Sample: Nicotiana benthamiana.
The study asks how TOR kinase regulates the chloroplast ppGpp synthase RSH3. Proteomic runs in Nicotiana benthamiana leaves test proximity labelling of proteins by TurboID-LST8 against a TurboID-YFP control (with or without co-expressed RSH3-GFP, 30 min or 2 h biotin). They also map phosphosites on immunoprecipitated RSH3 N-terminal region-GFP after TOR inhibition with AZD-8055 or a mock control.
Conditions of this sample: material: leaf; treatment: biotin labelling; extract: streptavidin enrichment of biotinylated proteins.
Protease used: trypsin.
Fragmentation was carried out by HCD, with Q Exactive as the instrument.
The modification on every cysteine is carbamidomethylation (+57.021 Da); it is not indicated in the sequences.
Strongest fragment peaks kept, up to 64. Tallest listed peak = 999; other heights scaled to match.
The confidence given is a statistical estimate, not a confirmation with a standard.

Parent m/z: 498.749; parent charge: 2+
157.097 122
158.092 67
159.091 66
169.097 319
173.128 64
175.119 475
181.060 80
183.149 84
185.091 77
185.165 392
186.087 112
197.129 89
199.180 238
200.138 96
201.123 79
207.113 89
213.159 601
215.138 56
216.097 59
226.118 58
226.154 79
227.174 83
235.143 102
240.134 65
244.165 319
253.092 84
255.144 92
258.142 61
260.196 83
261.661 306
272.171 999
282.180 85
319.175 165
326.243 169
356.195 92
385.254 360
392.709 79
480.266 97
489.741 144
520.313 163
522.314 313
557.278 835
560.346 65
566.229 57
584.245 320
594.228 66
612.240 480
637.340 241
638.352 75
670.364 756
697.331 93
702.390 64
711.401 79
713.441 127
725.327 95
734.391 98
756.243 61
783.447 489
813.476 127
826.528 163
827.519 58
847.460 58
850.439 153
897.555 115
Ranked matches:
- (pyro)-QTFDHIPR - high, 99%
Explained intensity: 37%
Fragment matches:
157.097 122 unknown
158.092 67 y1-NH3+
159.091 66 unknown
169.097 319 unknown
173.128 64 unknown
175.119 475 y1+
181.060 80 unknown
183.149 84 unknown
185.091 77 a2+
185.165 392 unknown
186.087 112 unknown
197.129 89 unknown
199.180 238 unknown
200.138 96 unknown
201.123 79 unknown
207.113 89 unknown
213.159 601 unknown
215.138 56 unknown
216.097 59 unknown
226.118 58 unknown
226.154 79 unknown
227.174 83 unknown
235.143 102 unknown
240.134 65 unknown
244.165 319 unknown
253.092 84 unknown
255.144 92 y2-NH3+
258.142 61 unknown
260.196 83 unknown
261.661 306 y4++
272.171 999 y2+
282.180 85 unknown
319.175 165 y5++
326.243 169 unknown
356.195 92 unknown
385.254 360 y3+
392.709 79 y6++
480.266 97 unknown
489.741 144 parent-H2O++
520.313 163 unknown
522.314 313 y4+
557.278 835 unknown
560.346 65 unknown
566.229 57 unknown
584.245 320 a5+
594.228 66 b5-H2O+
612.240 480 b5+
637.340 241 y5+
638.352 75 unknown
670.364 756 unknown
697.331 93 a6+
702.390 64 unknown
711.401 79 unknown
713.441 127 unknown
725.327 95 b6+
734.391 98 unknown
756.243 61 unknown
783.447 489 unknown
813.476 127 unknown
826.528 163 unknown
827.519 58 unknown
847.460 58 unknown
850.439 153 unknown
897.555 115 unknown
Likely co-fragmented peptide: VLILGGGPNR [z=2] - b2+ 213.16, b3+ 326.24, y6+ 557.28, y7+ 670.36, y8+ 783.45